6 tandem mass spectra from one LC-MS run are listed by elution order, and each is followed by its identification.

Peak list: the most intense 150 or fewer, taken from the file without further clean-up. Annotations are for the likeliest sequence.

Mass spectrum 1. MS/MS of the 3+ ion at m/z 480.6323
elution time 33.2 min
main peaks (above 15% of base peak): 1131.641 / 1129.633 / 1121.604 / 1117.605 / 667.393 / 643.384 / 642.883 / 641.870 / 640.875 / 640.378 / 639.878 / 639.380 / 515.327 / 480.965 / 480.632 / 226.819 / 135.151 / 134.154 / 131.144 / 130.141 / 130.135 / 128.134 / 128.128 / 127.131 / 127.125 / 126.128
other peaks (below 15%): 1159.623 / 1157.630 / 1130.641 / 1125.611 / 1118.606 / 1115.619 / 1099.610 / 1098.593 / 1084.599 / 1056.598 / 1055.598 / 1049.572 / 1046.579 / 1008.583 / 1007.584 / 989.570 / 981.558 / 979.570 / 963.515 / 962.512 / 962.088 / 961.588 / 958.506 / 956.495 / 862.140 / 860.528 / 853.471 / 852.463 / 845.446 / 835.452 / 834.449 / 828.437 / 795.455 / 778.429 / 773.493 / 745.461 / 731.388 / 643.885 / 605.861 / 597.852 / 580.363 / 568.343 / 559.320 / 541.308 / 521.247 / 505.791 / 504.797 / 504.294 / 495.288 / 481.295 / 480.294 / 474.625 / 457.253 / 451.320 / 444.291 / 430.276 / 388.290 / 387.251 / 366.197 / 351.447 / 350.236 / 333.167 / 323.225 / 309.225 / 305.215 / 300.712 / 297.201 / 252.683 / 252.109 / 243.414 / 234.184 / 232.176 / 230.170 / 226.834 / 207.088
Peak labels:
126.128  reporter
127.125  reporter
127.131  reporter
128.128  reporter
128.134  reporter
130.135  reporter
130.141  reporter
131.144  reporter
134.154  reporter
135.151  reporter
305.215  cleaved tag
323.225  b3^2
387.251  b4^2
451.320  y1
474.625  precursor-H2O^3
480.632  precursor^3
480.965  precursor^3 13C
481.295  precursor^3 13C2
495.288  b6^2
515.327  b2-NH3
580.363  y2
667.393  y3
773.493  b4
778.429  y4-NH3
795.455  y4
860.528  b5
979.570  y6
989.570  b6
Likeliest peptide: [+304.2071]-RAIQSEK[+304.2071]
Confidence: probable
Modifications: a TMTpro tag on the N-terminus and a TMTpro tag on K7
Molecular formula: C50[13C]14H112N14[15N]4O18
Matched intensity: 51%

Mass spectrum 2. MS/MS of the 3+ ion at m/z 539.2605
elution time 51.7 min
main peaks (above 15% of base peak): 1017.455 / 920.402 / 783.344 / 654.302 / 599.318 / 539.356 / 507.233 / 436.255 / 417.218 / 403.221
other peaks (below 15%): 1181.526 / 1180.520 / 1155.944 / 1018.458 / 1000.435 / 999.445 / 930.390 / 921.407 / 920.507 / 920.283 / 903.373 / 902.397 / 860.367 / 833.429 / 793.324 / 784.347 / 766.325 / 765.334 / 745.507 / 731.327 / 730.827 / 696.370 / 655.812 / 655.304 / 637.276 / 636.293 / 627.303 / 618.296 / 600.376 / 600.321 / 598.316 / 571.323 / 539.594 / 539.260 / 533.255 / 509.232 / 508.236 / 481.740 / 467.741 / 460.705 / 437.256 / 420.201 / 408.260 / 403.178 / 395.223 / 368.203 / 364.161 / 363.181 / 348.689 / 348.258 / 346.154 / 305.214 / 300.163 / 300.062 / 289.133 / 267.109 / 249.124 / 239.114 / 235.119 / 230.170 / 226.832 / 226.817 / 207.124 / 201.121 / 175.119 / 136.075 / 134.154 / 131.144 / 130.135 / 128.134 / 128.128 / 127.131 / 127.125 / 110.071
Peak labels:
110.071  imm(H)
127.125  reporter
127.131  reporter
128.128  reporter
128.134  reporter
130.135  reporter
131.144  reporter
134.154  reporter
136.075  imm(Y)
175.119  y1
207.124  internal PH-CO
235.119  internal PH
239.114  internal HE-CO
267.109  internal HE
289.133  y2-NH3
305.214  cleaved tag
346.154  y3-NH3
363.181  y3
364.161  internal PHE
403.178  y4-NH3
408.260  a1
417.218  b4^2
420.201  y4
436.255  b1
437.256  b1 13C
460.705  y8^2
481.740  b5^2
507.233  y5
508.236  y5 13C
509.232  y9^2
533.255  precursor-H2O^3
539.260  precursor^3
539.594  precursor^3 13C
571.323  a2
599.318  b2
600.321  b2 13C
618.296  b8-H2O^2
627.303  b8^2
636.293  y6-H2O
637.276  y6-NH3
654.302  y6
655.304  y6 13C
696.370  b3
765.334  y7-H2O
766.325  y7-NH3
783.344  y7
784.347  y7 13C
833.429  b4
902.397  y8-H2O
903.373  y8-NH3
920.402  y8
921.407  y8 13C
999.445  y9-H2O
1000.435  y9-NH3
1017.455  y9
1018.458  y9 13C
1180.520  y10
1181.526  y10 13C
Likeliest peptide: [+304.2071]-MYPHEFSGGMR
Confidence: confident
Modifications: a TMTpro tag on the N-terminus
Molecular formula: C65[13C]7H107N17[15N]2O19S2
Matched intensity: 87%

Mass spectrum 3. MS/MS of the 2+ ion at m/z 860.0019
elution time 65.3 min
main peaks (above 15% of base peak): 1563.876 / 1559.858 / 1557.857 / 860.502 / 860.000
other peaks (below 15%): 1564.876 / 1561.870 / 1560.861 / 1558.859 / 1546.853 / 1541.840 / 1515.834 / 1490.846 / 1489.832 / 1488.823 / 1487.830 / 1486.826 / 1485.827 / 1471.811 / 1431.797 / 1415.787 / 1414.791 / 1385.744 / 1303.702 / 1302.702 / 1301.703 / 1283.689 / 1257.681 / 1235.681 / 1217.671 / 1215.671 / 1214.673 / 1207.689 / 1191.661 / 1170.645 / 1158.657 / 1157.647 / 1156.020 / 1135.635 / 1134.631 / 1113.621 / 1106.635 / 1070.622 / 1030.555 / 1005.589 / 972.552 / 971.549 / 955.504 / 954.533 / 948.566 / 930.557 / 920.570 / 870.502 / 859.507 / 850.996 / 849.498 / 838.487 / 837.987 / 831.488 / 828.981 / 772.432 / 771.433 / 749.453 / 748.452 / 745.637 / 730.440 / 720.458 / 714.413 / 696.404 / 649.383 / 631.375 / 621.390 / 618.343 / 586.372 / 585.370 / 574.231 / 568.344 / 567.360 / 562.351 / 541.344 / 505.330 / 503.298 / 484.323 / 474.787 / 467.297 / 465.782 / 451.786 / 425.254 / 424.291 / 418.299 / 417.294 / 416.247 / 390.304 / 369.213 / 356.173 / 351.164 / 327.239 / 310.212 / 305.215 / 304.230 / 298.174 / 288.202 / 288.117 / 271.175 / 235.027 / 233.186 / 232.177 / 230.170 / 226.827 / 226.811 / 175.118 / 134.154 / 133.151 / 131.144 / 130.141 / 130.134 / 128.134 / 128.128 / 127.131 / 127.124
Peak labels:
127.124  reporter
127.131  reporter
128.128  reporter
128.134  reporter
130.134  reporter
130.141  reporter
131.144  reporter
133.151  reporter
134.154  reporter
175.118  y1
271.175  y2-NH3
288.117  internal GET
288.202  y2
298.174  internal TPV
305.215  cleaved tag
310.212  internal PVI
390.304  a1
418.299  b1
467.297  y4-NH3
484.323  y4
505.330  b2
562.351  b3
567.360  y5-H2O
568.344  y5-NH3
585.370  y5
586.372  y5 13C
621.390  a4
631.375  b4-H2O
649.383  b4
696.404  y6-H2O
714.413  y6
720.458  a5
730.440  b5-H2O
748.452  b5
749.453  b5 13C
771.433  y7
772.432  y7 13C
831.488  b6-H2O
849.498  b6
850.996  precursor-H2O^2
860.000  precursor^2
860.502  precursor^2 13C
870.502  y8
920.570  a7
930.557  b7-H2O
948.566  b7
971.549  y9
972.552  y9 13C
1005.589  b8
1070.622  y10
1106.635  a9
1134.631  b9
1135.635  b9 13C
1157.647  y11
1158.657  y11 13C
1207.689  a10
1214.673  y12
1215.671  y12 13C
1217.671  b10-H2O
1235.681  b10
1283.689  y13-H2O
1301.703  y13
1302.702  y13 13C
1303.702  y13 13C2
1431.797  b12
Likeliest peptide: [+304.2071]-LSGSVTVGETPVIR
Confidence: confident
Modifications: a TMTpro tag on the N-terminus
Molecular formula: C69[13C]7H132N18[15N]2O24
Matched intensity: 68%

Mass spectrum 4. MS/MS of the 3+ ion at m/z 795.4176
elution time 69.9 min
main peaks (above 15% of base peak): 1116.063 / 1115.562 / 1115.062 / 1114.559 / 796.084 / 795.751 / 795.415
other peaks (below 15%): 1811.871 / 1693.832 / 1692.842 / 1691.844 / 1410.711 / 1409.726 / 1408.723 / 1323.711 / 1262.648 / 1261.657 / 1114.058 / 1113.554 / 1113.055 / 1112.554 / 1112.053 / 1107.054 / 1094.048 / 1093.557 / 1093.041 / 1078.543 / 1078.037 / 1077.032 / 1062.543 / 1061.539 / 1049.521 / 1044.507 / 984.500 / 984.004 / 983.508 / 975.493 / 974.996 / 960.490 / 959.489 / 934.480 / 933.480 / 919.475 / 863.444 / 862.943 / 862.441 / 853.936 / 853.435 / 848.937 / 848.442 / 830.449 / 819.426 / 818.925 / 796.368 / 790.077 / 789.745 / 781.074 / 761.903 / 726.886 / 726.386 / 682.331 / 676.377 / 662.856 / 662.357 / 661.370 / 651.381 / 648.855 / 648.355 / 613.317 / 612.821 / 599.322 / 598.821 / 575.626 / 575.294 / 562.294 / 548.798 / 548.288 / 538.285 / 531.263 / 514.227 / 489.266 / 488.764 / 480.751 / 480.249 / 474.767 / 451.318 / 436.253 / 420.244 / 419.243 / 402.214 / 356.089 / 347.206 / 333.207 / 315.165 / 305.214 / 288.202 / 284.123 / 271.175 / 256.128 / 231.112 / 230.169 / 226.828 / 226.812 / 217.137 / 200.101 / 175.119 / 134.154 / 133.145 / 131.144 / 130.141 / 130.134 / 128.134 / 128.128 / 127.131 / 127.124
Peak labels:
127.124  reporter
127.131  reporter
128.128  reporter
128.134  reporter
130.134  reporter
130.141  reporter
131.144  reporter
133.145  reporter
134.154  reporter
175.119  y1
200.101  internal QA
271.175  y2-NH3
284.123  internal PGE
288.202  y2
305.214  cleaved tag
315.165  internal NSI
347.206  b3^2
402.214  y3-NH3
419.243  y3
420.244  y3 13C
436.253  b1
480.249  b6-NH3^2
480.751  b6-NH3^2 13C
488.764  b6^2
489.266  b6^2 13C
531.263  y4-NH3
548.288  y4
562.294  b7^2
612.821  b8^2
661.370  y5
662.357  b9^2
662.856  b9^2 13C
676.377  b3-NH3
726.386  b10^2
726.886  b10^2 13C
761.903  b11^2
789.745  precursor-NH3^3
790.077  precursor-NH3^3 13C
795.415  precursor^3
795.751  precursor^3 13C
796.084  precursor^3 13C2
818.925  b12^2
819.426  b12^2 13C
830.449  b5-NH3
853.435  b13-H2O^2
853.936  b13-H2O^2 13C
862.441  y7
863.444  y7 13C
933.480  y8
934.480  y8 13C
959.489  b6-NH3
960.490  b6-NH3 13C
974.996  y17^2
975.493  y17^2 13C
983.508  b15^2
984.004  b15^2 13C
984.500  b15^2 13C2
1044.507  y9-NH3
1061.539  y9
1062.543  y9 13C
1261.657  y11
1323.711  b9
1408.723  y12
1409.726  y12 13C
1691.844  y15
1692.842  y15 13C
1693.832  y15 13C2
Likeliest peptide: [+304.2071]-MTRPGEFTVQANSIEMIR
Confidence: confident
Modifications: a TMTpro tag on the N-terminus
Molecular formula: C96[13C]7H171N27[15N]2O31S2
Matched intensity: 60%

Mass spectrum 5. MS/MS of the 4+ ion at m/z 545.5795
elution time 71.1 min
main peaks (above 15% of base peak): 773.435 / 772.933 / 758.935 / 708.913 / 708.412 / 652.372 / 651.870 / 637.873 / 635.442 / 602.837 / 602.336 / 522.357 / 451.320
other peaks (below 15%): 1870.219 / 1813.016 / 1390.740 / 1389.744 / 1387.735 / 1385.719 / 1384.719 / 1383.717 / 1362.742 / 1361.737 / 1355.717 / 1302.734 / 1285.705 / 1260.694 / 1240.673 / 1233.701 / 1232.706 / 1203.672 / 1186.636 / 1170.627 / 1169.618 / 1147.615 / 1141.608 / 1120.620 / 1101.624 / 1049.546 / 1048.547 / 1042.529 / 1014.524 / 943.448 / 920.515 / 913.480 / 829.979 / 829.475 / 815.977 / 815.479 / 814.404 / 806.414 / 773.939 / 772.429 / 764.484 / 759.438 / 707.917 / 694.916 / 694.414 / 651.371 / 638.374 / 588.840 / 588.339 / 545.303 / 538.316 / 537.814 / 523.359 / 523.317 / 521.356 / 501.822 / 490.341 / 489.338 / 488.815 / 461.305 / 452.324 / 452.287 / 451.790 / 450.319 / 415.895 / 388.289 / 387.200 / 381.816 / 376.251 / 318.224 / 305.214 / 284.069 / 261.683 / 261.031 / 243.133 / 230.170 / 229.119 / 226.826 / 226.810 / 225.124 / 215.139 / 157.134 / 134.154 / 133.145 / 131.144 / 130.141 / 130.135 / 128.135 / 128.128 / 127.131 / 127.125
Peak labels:
127.125  reporter
127.131  reporter
128.128  reporter
128.135  reporter
130.135  reporter
130.141  reporter
131.144  reporter
133.145  reporter
134.154  reporter
215.139  internal IE-CO
225.124  internal IE-H2O
229.119  internal EV
243.133  internal IE
261.683  y2^2
305.214  cleaved tag
318.224  y3^2
376.251  b1
451.320  y1
451.790  b6^2
452.324  y1 13C
489.338  b2
490.341  b2 13C
522.357  y2
523.359  y2 13C
537.814  b8^2
538.316  b8^2 13C
602.336  b9^2
602.837  b9^2 13C
635.442  y3
651.870  b10^2
652.372  b10^2 13C
708.412  b11^2
708.913  b11^2 13C
764.484  y4
772.933  b12^2
773.435  b12^2 13C
773.939  b12^2 13C2
829.475  b13^2
829.979  b13^2 13C
1186.636  b9-NH3
1203.672  b9
1260.694  y9-NH3
1285.705  b10-NH3
1302.734  b10
Likeliest peptide: [+304.2071]-AIISGRGDEVIELAK[+304.2071]
Confidence: confident
Modifications: a TMTpro tag on the N-terminus and a TMTpro tag on K15
Molecular formula: C84[13C]14H169N21[15N]4O29
Matched intensity: 80%

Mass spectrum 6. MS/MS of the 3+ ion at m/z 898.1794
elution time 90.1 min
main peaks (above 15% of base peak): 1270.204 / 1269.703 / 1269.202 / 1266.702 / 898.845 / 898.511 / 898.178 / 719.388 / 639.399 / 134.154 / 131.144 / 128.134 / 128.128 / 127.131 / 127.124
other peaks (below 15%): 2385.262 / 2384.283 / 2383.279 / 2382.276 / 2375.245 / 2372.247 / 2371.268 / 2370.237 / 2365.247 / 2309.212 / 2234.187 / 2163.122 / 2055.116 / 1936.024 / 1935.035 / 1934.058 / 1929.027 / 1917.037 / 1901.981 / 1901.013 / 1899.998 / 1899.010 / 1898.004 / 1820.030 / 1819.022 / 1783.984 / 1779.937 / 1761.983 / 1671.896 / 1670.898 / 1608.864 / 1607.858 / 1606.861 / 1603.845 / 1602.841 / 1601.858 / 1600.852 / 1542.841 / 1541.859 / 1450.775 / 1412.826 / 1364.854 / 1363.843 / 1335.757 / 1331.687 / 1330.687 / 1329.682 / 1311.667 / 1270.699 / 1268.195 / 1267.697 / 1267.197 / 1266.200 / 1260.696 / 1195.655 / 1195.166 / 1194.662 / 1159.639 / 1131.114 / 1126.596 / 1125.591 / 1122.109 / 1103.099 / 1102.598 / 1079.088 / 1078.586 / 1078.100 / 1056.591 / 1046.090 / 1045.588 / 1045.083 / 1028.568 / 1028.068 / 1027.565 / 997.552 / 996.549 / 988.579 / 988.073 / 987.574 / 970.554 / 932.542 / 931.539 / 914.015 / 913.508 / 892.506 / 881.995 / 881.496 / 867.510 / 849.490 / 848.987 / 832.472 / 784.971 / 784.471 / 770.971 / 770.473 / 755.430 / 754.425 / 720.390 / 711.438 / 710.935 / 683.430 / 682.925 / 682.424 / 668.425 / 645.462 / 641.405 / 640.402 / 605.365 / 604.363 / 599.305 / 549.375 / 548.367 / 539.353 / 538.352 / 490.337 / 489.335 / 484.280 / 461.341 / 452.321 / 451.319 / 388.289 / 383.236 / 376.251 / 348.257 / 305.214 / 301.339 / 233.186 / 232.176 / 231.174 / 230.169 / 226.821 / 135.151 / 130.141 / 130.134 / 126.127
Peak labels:
126.127  reporter
127.124  reporter
127.131  reporter
128.128  reporter
128.134  reporter
130.134  reporter
130.141  reporter
131.144  reporter
134.154  reporter
135.151  reporter
305.214  cleaved tag
348.257  a1
376.251  b1
451.319  y1
452.321  y1 13C
461.341  a2
489.335  b2
490.337  b2 13C
538.352  y2
539.353  y2 13C
604.363  b3
605.365  b3 13C
639.399  y3
640.402  y3 13C
641.405  y3 13C2
645.462  internal LVK[+304.2071]
682.424  b7^2
682.925  b7^2 13C
683.430  b7^2 13C2
710.935  b8^2
711.438  b8^2 13C
719.388  b4
720.390  b4 13C
754.425  y4
755.430  y4 13C
784.471  b9^2
784.971  b9^2 13C
832.472  b5
848.987  b10^2
849.490  b10^2 13C
867.510  y5
881.496  y10^2
881.995  y10^2 13C
892.506  precursor-NH3^3
898.178  precursor^3
898.511  precursor^3 13C
898.845  precursor^3 13C2
913.508  b11^2
914.015  b11^2 13C
931.539  b6
932.542  b6 13C
987.574  y12^2
988.073  y12^2 13C
988.579  y12^2 13C2
996.549  y6
997.552  y6 13C
1027.565  b13^2
1028.068  b13^2 13C
1028.568  b13^2 13C2
1045.083  y13^2
1045.588  y13^2 13C
1046.090  y13^2 13C2
1078.100  b14^2
1102.598  y14^2
1103.099  y14^2 13C
1125.591  y7
1126.596  y7 13C
1311.667  y9-H2O
1329.682  y9
1330.687  y9 13C
1331.687  y9 13C2
1363.843  b7
1364.854  b7 13C
1761.983  y10
Likeliest peptide: [+304.2071]-AIDDLVK[+304.2071]GFEELDTSK[+304.2071]
Confidence: confident
Modifications: a TMTpro tag on the N-terminus, a TMTpro tag on K7 and a TMTpro tag on K16
Molecular formula: C102[13C]21H201N21[15N]6O38
Matched intensity: 71%

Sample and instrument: Proteins were subjected to digestion with trypsin. Mass spectrometer used: Orbitrap Fusion Lumos.